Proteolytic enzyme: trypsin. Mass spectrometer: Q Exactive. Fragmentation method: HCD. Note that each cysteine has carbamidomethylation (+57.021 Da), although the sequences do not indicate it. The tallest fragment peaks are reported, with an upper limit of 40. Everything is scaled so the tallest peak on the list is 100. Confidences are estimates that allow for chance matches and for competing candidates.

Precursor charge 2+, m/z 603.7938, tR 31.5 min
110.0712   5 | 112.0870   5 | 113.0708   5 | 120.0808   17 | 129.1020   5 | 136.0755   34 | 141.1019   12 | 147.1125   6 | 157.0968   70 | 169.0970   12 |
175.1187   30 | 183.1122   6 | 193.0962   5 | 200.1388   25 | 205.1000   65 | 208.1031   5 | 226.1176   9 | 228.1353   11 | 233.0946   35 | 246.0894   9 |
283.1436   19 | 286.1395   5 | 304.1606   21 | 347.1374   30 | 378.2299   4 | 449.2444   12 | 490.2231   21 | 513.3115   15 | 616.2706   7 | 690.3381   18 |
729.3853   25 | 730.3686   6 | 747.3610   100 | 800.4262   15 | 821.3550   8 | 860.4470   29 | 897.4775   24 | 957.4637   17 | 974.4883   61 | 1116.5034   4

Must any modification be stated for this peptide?
No modification to report.

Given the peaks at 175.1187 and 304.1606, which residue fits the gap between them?
A residue mass of 129.0426, that of glutamate (E), matches the observed gap of 129.0419.

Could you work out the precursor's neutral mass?
1205.573 Da, where the mass equals 2 times (m/z − 1.00728).

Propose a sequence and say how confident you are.
TMNLGSLGEER
Confidence: 99%

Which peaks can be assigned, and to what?
  747.3610 y7
  205.1000 a2
  974.4883 y9
  233.0946 b2
  175.1187 y1
  347.1374 b3
  860.4470 y8
  200.1388 internal NL-28
  490.2231 y4
  304.1606 y2
  690.3381 y6
  957.4637 y9-17
  228.1353 internal NL
  246.0894 internal MN
  112.0870 imm R-17

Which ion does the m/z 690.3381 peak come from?
m/z 690.3381: y6, the last 6 residues (SLGEER), charge 1+.

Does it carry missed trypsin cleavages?
Zero missed sites.